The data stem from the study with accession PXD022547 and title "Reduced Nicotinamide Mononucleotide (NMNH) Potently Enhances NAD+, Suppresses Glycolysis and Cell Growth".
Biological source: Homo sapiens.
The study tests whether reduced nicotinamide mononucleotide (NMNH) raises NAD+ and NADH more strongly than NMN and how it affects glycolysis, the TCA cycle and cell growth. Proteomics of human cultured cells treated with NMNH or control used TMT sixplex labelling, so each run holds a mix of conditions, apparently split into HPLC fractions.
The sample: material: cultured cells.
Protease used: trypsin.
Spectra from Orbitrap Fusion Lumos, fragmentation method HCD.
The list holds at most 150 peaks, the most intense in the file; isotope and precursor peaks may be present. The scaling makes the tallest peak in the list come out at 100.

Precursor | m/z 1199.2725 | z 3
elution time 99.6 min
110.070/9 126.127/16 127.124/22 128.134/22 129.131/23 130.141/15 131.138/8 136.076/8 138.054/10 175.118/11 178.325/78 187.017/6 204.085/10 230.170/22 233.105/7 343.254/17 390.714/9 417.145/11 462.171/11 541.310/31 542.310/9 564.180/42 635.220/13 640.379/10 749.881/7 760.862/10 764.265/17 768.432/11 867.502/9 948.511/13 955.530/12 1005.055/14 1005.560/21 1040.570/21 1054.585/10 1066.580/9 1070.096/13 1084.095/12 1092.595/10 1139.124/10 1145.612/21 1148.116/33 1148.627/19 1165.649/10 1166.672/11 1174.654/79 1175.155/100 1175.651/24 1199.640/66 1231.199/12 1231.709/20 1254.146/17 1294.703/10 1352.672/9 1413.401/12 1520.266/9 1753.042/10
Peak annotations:
m/z 175.118: y1
m/z 541.310: y5
m/z 640.379: y6
m/z 768.432: y7
m/z 867.502: y8
m/z 1066.580: y10
m/z 1165.649: y11
m/z 1294.703: y12
m/z 1005.055: y16^2+
m/z 1174.654: y19^2+
m/z 1231.199: y20^2+
m/z 417.145: b3
m/z 564.180: b4
m/z 635.220: b5
m/z 764.265: b6
m/z 955.530: int. PLEK(+229.16)EE
m/z 230.170: intact tag
m/z 126.127: reporter ion
m/z 127.124: reporter ion
m/z 128.134: reporter ion
m/z 129.131: reporter ion
m/z 130.141: reporter ion
m/z 131.138: reporter ion
m/z 542.310: y5 13C
m/z 1005.560: y16^2+ 13C
m/z 1175.155: y19^2+ 13C
m/z 1175.651: y19^2+ 13C2
m/z 1231.709: y20^2+ 13C
Best hit: (+42.01)-MENM(+15.99)AEEELLPLEK(+229.16)EEVEVAQVQVPTPAR
Assignment confidence: confident
PTMs: acetylation on the N-terminus, oxidation on M4 and a TMT 6/10/11-plex tag on K14
Elemental formula: C152[13C]4H256N37[15N]O54S2
Precursor error: -1.2 ppm
Bond coverage: 15 of 28
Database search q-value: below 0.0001
Source protein: tRNA (guanine(27)-N(2))-dimethyltransferase (TRMT1L, Q7Z2T5)
Residues: 1-29
Organism: Homo sapiens